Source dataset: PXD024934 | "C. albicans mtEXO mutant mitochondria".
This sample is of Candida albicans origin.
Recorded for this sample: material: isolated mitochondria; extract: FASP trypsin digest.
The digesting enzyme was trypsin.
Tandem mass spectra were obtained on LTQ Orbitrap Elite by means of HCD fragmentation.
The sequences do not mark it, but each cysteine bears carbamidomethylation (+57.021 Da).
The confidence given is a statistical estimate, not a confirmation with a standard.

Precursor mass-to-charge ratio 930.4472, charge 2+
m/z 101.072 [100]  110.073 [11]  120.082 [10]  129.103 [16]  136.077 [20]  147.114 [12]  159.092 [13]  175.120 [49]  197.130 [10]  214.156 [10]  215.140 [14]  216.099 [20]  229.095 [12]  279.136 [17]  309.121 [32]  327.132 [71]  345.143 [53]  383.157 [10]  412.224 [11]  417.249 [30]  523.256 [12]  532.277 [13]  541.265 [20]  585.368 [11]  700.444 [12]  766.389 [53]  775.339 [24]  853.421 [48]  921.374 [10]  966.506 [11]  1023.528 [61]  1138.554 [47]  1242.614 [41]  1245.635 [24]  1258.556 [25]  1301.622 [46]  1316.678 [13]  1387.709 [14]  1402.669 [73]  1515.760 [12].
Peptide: ESQITYDGLSPHDIER
Confidence: 99%
Other contenders: none found
Mods: none
Molecular formula: C79H122N22O30
Monoisotopic mass: 1858.8697 Da
Error: +5.4 ppm
Cleavages seen: 11 of 15
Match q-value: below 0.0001
Order taken from the database: E1-Q3, P11-H12, I14-E15
Fragment assignments: immonium Q 101.072, immonium H 110.073, immonium Y 136.077, y1+ 175.120, internal IT-H2O 197.130, internal IT 215.140, internal SQ 216.099, b3-H2O+ 327.132, b3+ 345.143, y3+ 417.249, y4+ 532.277, b5-H2O+ 541.265, y6+ 766.389, y7+ 853.421, y8+ 966.506, y9+ 1023.528, y10+ 1138.554, y11+ 1301.622, y12+ 1402.669, y13+ 1515.760